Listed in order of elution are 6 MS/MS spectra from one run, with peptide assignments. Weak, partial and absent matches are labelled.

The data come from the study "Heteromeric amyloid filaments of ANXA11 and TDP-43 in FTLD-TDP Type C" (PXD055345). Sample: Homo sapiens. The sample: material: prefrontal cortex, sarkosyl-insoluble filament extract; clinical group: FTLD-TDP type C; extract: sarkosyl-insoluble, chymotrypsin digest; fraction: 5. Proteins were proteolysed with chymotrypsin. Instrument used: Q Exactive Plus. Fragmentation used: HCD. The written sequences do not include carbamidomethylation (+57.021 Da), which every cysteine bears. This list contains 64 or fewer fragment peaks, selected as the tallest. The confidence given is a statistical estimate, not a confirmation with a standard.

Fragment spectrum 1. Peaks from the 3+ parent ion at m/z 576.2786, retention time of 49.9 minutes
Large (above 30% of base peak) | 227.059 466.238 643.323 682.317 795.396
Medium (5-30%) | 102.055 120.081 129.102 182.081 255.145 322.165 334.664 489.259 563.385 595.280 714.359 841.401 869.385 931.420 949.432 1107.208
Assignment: RAFGGPGAGCISEGRAY with an M+1 precursor (near certain, 99%)
Marked peaks:
102.055  imm(E)
120.081  imm(F)
182.081  y1
322.165  b7++
466.238  y4
489.259  b5
595.280  y5
643.323  b7
682.317  y6
714.359  b8
795.396  y7
931.420  b10

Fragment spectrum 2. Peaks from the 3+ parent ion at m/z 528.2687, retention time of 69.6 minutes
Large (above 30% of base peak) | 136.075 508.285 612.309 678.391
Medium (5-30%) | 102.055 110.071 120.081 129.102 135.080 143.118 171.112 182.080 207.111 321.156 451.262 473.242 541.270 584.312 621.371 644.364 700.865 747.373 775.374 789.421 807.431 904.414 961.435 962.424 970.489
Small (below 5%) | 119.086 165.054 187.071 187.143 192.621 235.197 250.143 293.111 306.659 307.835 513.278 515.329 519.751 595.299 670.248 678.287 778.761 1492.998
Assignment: RGTPEAYEGLGIRY with an M+1 precursor (very likely, 90%)
Marked peaks:
102.055  imm(E)
136.075  imm(Y)
143.118  int(GL-CO)
171.112  int(GL)
182.080  y1
187.071  int(EG)
293.111  int(YE)
306.659  b6++
321.156  y2-NH3
451.262  y3
508.285  y4
513.278  a5
541.270  b5
584.312  a6
612.309  b6
621.371  y5
678.391  y6
700.865  b13++
747.373  a7
775.374  b7
789.421  y7-H2O
807.431  y7
904.414  b8
961.435  b9
970.489  y8

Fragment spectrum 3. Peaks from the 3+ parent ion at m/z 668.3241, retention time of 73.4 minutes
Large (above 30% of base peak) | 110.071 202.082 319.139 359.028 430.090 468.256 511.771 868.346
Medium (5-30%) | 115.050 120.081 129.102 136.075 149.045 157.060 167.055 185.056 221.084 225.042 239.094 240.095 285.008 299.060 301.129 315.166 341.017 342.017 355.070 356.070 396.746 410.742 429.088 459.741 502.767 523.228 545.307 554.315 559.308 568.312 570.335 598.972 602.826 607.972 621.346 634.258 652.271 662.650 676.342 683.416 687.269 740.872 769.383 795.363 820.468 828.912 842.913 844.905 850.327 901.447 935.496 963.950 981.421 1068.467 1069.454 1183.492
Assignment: SNIVRLHDSISEEGFHY (near certain, 99%)
Marked peaks:
110.071  imm(H)
120.081  imm(F)
136.075  imm(Y)
185.056  b2-NH3
202.082  b2
301.129  y2-H2O
315.166  b3
319.139  y2
410.742  b7++
459.741  b8-NH3++
468.256  b8++
502.767  b9-H2O++
511.771  b9++
523.228  y4
559.308  b10-H2O++
568.312  b10++
570.335  b5
602.826  b11-H2O++
634.258  y5-H2O
652.271  y5
662.650  parent-NH3+++
676.342  b12++
683.416  b6
740.872  b13++
769.383  b14++
795.363  y13++
820.468  b7
842.913  b15++
844.905  y14++
850.327  y7-H2O
868.346  y7
901.447  y15++
935.496  b8
981.421  y8
1068.467  y9
1183.492  y10

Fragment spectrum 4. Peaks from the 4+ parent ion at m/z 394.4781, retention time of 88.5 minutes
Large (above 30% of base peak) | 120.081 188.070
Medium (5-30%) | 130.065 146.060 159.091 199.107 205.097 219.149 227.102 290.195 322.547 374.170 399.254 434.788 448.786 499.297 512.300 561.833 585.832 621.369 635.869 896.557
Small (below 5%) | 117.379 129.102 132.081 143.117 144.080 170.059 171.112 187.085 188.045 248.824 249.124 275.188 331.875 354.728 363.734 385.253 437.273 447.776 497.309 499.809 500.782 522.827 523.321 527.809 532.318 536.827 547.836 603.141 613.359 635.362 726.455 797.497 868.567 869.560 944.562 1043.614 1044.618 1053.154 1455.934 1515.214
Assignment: RVKDKVAVPEFVW with an M+2 precursor (near certain, 99%)
Marked peaks:
120.081  b2-NH3++
159.091  imm(W)
187.085  y1-H2O
205.097  y1
331.875  b9+++
354.728  b6-H2O++
363.734  b6++
374.170  int(PEF)
399.254  b7++
448.786  b8++
497.309  b9++
499.297  b4
561.833  b10++
635.362  b11++
635.869  b11++ M+1
726.455  b6
797.497  b7
868.567  a8
896.557  b8

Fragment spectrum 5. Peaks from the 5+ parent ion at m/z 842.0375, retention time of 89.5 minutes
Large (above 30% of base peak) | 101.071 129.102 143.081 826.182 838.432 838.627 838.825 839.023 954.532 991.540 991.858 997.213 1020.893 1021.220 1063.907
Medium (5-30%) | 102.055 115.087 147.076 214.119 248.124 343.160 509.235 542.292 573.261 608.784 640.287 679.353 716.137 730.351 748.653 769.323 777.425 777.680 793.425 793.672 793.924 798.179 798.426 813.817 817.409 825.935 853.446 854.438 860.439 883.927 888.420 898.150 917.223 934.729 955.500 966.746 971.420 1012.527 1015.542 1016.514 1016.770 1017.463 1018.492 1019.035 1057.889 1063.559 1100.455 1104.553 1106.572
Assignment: AAAEKAGMSAEQAQGLLEKIATPKVKNQLKETTEAACRY with an M+1 precursor (toss-up, 60%) or AAAEKAGMSAEQAQGLLEKIATPKVKN(deam)QLKETTEAACRY (long shot, 20%) or AAAEKAGMSAEQAQGLLEKIATPKVKNQ(deam)LKETTEAACRY (long shot, 5%) or other (long shot, 15%)
Deamidation and a 13C precursor both add about 1 Da.
Marked peaks (best match):
101.071  imm(Q)
102.055  imm(E)
115.087  a2
143.081  b2
214.119  b3
343.160  b4
509.235  b11++
542.292  b6
573.261  b12++
608.784  b13++
640.287  y5
679.353  y17+++
730.351  b8
769.323  y6
838.432  parent-NH3^5
838.627  parent-NH3^5 M+1
838.825  parent-NH3^5 M+2
839.023  parent-NH3^5 M+3
888.420  b10
954.532  y25+++
955.500  b28+++
971.420  y8
997.213  y26+++
1017.463  b11
1020.893  y27+++
1021.220  y27+++ M+1
1063.559  y28+++
1100.455  y9
1106.572  y29+++

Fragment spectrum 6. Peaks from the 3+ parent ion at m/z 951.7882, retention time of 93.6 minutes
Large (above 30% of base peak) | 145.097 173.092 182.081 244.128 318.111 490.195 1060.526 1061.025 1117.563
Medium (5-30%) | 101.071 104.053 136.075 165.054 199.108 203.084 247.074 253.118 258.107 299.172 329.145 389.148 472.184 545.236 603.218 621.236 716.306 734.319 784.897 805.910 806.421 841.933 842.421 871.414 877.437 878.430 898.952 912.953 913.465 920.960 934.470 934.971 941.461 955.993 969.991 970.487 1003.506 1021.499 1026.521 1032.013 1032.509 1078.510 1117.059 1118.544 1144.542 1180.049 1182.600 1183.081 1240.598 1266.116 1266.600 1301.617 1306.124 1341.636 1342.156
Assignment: TAAMDMLGGPGIESQCRKVDIIADAAY (very likely, 90%)
Marked peaks:
101.071  imm(Q)
104.053  imm(M)
136.075  imm(Y)
145.097  a2
173.092  b2
182.081  y1
203.084  int(AM)
244.128  b3
247.074  int(MD)
253.118  y2
258.107  int(ADA)
318.111  int(AMD)
329.145  int(ADAA)
389.148  int(AAMD)
472.184  b5-H2O
490.195  b5
621.236  b6
716.306  b7-H2O
734.319  b7
1003.506  y18++
1032.013  y19++
1032.509  y19++ M+1
1060.526  y20++
1061.025  y20++ M+1
1117.059  y21++
1117.563  y21++ M+1